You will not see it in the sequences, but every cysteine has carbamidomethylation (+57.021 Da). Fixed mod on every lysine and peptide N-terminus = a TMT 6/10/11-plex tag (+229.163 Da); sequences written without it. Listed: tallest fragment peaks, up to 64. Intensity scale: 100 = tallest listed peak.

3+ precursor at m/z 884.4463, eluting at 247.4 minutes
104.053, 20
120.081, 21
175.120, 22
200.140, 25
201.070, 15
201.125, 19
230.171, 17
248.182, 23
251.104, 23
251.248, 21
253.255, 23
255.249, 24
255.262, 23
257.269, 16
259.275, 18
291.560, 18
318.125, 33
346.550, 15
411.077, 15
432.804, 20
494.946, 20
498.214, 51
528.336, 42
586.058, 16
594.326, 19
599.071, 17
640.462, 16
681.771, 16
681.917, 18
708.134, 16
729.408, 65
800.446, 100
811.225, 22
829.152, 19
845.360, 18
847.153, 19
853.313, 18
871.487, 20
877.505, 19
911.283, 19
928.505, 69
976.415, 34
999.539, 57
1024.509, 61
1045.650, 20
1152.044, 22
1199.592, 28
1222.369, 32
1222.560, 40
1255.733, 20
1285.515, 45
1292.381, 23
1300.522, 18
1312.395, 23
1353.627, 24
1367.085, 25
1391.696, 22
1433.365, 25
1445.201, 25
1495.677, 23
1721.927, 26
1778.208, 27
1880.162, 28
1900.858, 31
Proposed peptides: {"NIASGGAAGAMSLVFVYSLDYCR": 0.90}
Elemental formula: C114[13C]4H184N29[15N]O35S2
Calculated monoisotopic mass: 2650.3086 Da
Cleavages seen: 10 of 22
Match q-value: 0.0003
Taxon: Mytilus galloprovincialis
Peak annotations: 104.053 -> Imm-M | 120.081 -> Imm-F | 175.120 -> y1 | 230.171 -> cleaved tag | 318.125 -> y2-NH3 | 498.214 -> y3 | 528.336 -> b3 | 729.408 -> b6 | 800.446 -> b7 | 871.487 -> b8 | 928.505 -> b9 | 976.415 -> y7 | 999.539 -> b10 | 1199.592 -> b12-H2O | 1222.560 -> y9

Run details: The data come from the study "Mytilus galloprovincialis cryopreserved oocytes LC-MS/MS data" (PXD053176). Biological source: Mytilus galloprovincialis. Recorded for this sample: material: oocytes; multiplexed conditions: seawater control, DMSO 1.5 M, ethylene glycol 1.5 M, each cryoprotectant with flash freezing or monitored slow freezing; fraction: 8. Proteolysis was carried out with trypsin. The spectra were recorded on LTQ Orbitrap Elite.